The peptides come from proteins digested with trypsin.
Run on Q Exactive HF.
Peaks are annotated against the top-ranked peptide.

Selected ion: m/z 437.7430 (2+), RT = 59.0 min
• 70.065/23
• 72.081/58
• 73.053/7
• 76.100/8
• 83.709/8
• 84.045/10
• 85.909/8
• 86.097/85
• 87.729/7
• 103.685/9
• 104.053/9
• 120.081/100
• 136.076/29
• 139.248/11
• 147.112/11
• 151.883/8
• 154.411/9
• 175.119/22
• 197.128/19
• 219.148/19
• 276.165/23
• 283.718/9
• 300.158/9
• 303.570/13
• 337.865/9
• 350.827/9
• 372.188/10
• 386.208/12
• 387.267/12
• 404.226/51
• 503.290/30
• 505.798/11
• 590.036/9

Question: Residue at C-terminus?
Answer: Arginine, written R.

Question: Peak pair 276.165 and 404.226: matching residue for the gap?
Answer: The gap is 128.061, which matches glutamine (Q), residue mass 128.059.

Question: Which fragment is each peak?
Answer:
175.12: y1 +R
276.17: y2 +T
404.23: y3 +Q
503.29: y4 +V
372.19: b3 +[Gln->pyro-Glu]-QLF
386.21: y3-18
84.05: a1
197.13: a2
72.08: V immonium
86.10: L/I immonium
120.08: F immonium

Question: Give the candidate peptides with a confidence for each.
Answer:
1. [Gln->pyro-Glu]-QLFVQTR, strong

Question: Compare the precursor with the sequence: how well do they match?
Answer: Theory gives m/z 437.7427; the error is then +0.7 ppm.